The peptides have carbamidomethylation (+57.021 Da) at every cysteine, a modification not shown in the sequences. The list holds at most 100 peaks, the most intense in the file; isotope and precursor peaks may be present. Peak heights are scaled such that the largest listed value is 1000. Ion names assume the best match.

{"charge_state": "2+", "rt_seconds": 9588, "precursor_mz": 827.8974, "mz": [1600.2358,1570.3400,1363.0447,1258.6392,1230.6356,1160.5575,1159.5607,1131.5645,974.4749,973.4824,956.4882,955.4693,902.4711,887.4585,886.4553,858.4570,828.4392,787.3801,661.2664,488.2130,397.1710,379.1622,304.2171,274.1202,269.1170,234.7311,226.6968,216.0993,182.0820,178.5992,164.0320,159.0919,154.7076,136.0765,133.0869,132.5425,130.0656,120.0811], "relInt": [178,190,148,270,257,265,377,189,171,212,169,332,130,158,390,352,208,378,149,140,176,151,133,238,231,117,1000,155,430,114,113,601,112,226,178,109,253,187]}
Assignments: 182.0820 y1, 269.1170 y2, 397.1710 y3, 488.2130 b4, 787.3801 b6, 886.4553 b7, 973.4824 b8, 1159.5607 b9, 1258.6392 b10, 379.1622 y3-H2O, 955.4693 b8-H2O, 858.4570 a7, 1131.5645 a9, 1230.6356 a10, 216.0993 int. QS, 274.1202 int. SW, 136.0765 Imm-Y, 159.0919 Imm-W, 887.4585 b7 isotope, 1160.5575 b9 isotope
Possible peptides:
1. TRDDWLVSWVQSY	confident
Modified residues: none; Chemical formula: C76H107N19O23; Calculated mass: 1653.7787 Da; Backbone bonds with an ion: 8 of 12; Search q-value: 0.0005; From protein: DNA-dependent protein kinase catalytic subunit (PRKDC, P78527); Protein's organism: Homo sapiens; Precursor neutral mass: 1653.780 Da; Peptide ends: one end was not made by the enzyme

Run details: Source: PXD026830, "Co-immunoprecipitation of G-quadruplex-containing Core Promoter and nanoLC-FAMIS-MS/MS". Sampled organism(s): Homo sapiens. Sample details: strain: HEK293T; material: nuclear extract; extract: pull-down with biotinylated G4-containing core promoter DNA; treatment: vehicle (DMSO). The digesting enzyme was trypsin. The mass spectrometer used was Orbitrap Exploris 480, with HCD as the fragmentation method.